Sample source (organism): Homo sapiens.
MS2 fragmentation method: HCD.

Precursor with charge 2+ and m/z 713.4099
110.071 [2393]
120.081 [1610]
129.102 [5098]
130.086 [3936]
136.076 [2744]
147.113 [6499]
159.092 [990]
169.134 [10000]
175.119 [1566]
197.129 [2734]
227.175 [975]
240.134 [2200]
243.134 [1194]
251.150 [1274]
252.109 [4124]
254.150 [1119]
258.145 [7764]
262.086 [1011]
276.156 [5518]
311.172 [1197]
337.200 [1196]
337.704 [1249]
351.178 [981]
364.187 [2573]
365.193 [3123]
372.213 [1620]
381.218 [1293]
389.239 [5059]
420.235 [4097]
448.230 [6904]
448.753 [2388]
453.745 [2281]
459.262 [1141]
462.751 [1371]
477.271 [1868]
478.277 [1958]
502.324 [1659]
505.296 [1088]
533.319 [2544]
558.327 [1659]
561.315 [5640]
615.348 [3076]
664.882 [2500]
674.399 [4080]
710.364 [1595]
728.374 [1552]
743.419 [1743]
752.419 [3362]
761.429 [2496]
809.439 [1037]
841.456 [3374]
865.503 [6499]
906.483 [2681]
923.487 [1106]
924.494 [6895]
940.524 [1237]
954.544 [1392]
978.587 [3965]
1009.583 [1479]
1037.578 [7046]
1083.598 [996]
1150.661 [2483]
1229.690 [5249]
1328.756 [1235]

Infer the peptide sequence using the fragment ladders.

For the precursor at m/z 713.4099 in charge state 2+, the neutral mass is 1424.805 Da.

y fragments, read from the C-terminus, starting with one water and one proton (19.018):
y1 147.113: +128.095 = K
y2 276.156: +129.043 = E
y3 389.239: +113.083 = L/I
y4 502.324: +113.085 = L/I
y6 752.419: +250.095 = a gap (could be S + Y, in either order)
y7 865.503: +113.084 = L/I
y8 978.587: +113.084 = L/I
y? 1229.690: +251.103 = a gap (could be H + N, in either order)
y? 1328.756: +99.066 = V
From the last y ion to the intact peptide (MH+): 97.06 = P

The b series is read from the N-terminus and starts from a proton (1.007):
b2 197.129: +196.122 = a gap (could be P + V, in either order)
b3 254.150: +57.021 = G
b4 311.172: +57.022 = G
b5 448.230: +137.058 = H
b6 561.315: +113.085 = L/I
b7 674.399: +113.084 = L/I
b8 761.429: +87.030 = S
b9 924.494: +163.065 = Y
b10 1037.578: +113.084 = L/I
b11 1150.661: +113.083 = L/I
The last b ion falls 257.14 short of MH+ minus water, which corresponds to a gap (could be E + K, or R + T, in either order)

The matched peptide reads PVGGHILSYLLEK and has a calculated mass of 1424.803 Da. Caveat: nothing in these steps tells L from I.

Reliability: 98%
Fragment assignments:
| m/z | ion |
|---|---|
| 147.11 | y1 |
| 276.16 | y2 |
| 389.24 | y3 |
| 502.32 | y4 |
| 752.42 | y6 |
| 865.50 | y7 |
| 978.59 | y8 |
| 558.33 | y9(2+) |
| 1229.69 | y11 |
| 615.35 | y11(2+) |
| 1328.76 | y12 |
| 664.88 | y12(2+) |
| 197.13 | b2 |
| 254.15 | b3 |
| 311.17 | b4 |
| 448.23 | b5 |
| 561.32 | b6 |
| 674.40 | b7 |
| 337.70 | b7(2+) |
| 761.43 | b8 |
| 381.22 | b8(2+) |
| 924.49 | b9 |
| 462.75 | b9(2+) |
| 1037.58 | b10 |
| 1150.66 | b11 |
| 129.10 | y1-H2O |
| 130.09 | y1-NH3 |
| 258.15 | y2-H2O |
| 372.21 | y3-NH3 |
| 743.42 | b8-H2O |
| 906.48 | b9-H2O |
| 453.75 | b9-H2O(2+) |
| 169.13 | a2 |
| 420.24 | a5 |
| 533.32 | a6 |
| 1009.58 | a10 |
| 227.18 | internal-IL |
| 243.13 | internal-LE |
| 251.15 | internal-HI |
| 252.11 | internal-GGH |
| 351.18 | internal-VGGH |
| 364.19 | internal-LSY |
| 365.19 | internal-GGHI |
| 477.27 | internal-ILSY |
| 110.07 | imm. H |
| 136.08 | imm. Y |